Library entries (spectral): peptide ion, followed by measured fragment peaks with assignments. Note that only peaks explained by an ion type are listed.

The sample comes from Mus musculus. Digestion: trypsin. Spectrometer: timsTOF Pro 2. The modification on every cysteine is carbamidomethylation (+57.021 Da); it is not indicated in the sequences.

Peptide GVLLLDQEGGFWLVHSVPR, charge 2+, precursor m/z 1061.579
270.179 | 638 [b3],
272.169 | 597 [y2],
334.151 | 145 [internal-FW],
383.262 | 774 [b4],
440.270 | 123 [y4-H2O],
458.270 | 107 [y4],
470.262 | 111 [internal-LLDQ],
496.344 | 117 [b5],
595.335 | 956 [y5],
627.846 | 137 [y11²⁺],
694.396 | 999 [y6],
739.434 | 220 [b7],
756.388 | 242 [y13²⁺],
807.471 | 627 [y7],
813.901 | 161 [y14²⁺],
870.440 | 345 [y15²⁺],
926.986 | 399 [y16²⁺],
975.029 | 164 [y17-NH3²⁺],
983.532 | 245 [y17²⁺],
984.032 | 381 [y17²⁺+i],
993.565 | 438 [y8],
1052.563 | 131 [parent-H2O²⁺],
1053.077 | 288 [parent-NH3²⁺],
1053.575 | 445 [parent-NH3²⁺+i],
1140.628 | 206 [y9],
1197.658 | 317 [y10],
1254.678 | 554 [y11],
1255.675 | 752 [y11+i],
1383.723 | 185 [y12],
1384.719 | 232 [y12+i],
1428.739 | 114 [b13]
Reliability: 0.99

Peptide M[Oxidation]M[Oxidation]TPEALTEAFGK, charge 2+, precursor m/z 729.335
231.079 | 553 [b2-CH4SO],
295.077 | 372 [b2],
351.199 | 520 [y3],
422.242 | 816 [y4],
551.280 | 356 [y5],
573.795 | 301 [y11-NH3²⁺],
697.336 | 293 [parent-CH4SO²⁺],
765.414 | 345 [y7],
788.331 | 304 [b7-H2O],
1062.540 | 999 [y10],
1163.594 | 473 [y11]
Reliability: 0.99

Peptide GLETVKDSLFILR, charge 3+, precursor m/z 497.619
288.205 | 292 [y2],
343.200 | 174 [internal-VKD],
384.261 | 276 [y3-NH3],
401.207 | 353 [b4],
401.282 | 803 [y3],
463.218 | 155 [internal-DSLF],
548.353 | 999 [y4],
651.876 | 221 [y11-H2O²⁺],
652.375 | 232 [y11-NH3²⁺],
660.876 | 229 [y11²⁺],
743.400 | 155 [b7],
748.470 | 505 [y6],
830.424 | 317 [b8],
845.482 | 212 [y7-H2O],
846.477 | 342 [y7-NH3],
991.591 | 844 [y8]
Reliability: 0.99

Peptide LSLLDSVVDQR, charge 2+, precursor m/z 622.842
215.103 | 34 [internal-VD],
296.193 | 198 [b3-H2O],
298.138 | 44 [internal-LDS-H2O],
303.175 | 422 [y2],
314.203 | 129 [b3],
316.150 | 26 [internal-LDS],
401.178 | 47 [y3-NH3],
418.198 | 28 [y3],
429.233 | 39 [internal-SLLD],
517.272 | 177 [y4],
542.321 | 70 [b5],
599.313 | 32 [y5-NH3],
614.344 | 26 [parent-NH3²⁺],
616.337 | 97 [y5],
703.369 | 424 [y6],
818.399 | 999 [y7],
931.483 | 519 [y8],
1044.572 | 58 [y9],
1131.602 | 190 [y10]
Reliability: 0.99